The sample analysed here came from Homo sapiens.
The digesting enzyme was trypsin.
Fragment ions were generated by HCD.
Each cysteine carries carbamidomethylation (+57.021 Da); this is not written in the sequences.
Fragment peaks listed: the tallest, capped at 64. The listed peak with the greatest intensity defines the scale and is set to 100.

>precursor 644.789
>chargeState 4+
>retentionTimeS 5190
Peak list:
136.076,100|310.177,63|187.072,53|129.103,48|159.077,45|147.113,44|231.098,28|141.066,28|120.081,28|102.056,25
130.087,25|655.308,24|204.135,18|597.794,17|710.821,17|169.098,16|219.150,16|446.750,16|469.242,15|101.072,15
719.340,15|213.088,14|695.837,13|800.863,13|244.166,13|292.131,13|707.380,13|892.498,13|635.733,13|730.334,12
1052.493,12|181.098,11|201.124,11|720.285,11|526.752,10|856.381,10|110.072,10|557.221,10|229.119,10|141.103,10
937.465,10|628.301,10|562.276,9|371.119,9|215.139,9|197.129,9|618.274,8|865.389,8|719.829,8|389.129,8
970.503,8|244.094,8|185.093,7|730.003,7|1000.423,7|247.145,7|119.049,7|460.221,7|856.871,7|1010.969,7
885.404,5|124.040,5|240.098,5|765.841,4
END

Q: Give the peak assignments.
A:
| m/z | ion |
|---|---|
| 147.113 | y1 |
| 310.177 | y2 |
| 937.465 | y7 |
| 469.242 | y7++ |
| 1052.493 | y8 |
| 526.752 | y8++ |
| 562.276 | y9++ |
| 597.794 | y10++ |
| 655.308 | y11++ |
| 719.340 | y12++ |
| 800.863 | y13++ |
| 730.003 | y18+++ |
| 187.072 | b2 |
| 389.129 | b4 |
| 557.221 | b6 |
| 720.285 | b7 |
| 129.103 | y1-H2O |
| 130.087 | y1-NH3 |
| 710.821 | y12-NH3++ |
| 856.381 | y14-NH3++ |
| 371.119 | b4-H2O |
| 159.077 | a2 |
| 141.103 | int. PA-CO |
| 169.098 | int. PA |
| 185.093 | int. DP-CO |
| 213.088 | int. DP |
| 244.094 | int. QD |
| 292.131 | int. YQ |
| 460.221 | int. PAYQ |
| 101.072 | immonium Q |
| 102.056 | immonium E |
| 136.076 | immonium Y |
| 730.334 | y18+++ isotope |

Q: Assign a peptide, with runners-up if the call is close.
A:
1. GESDPAYQQYQDAAN[Deamidated]NLREDYK	0.98

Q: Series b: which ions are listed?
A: b2, b4, b6 and b7.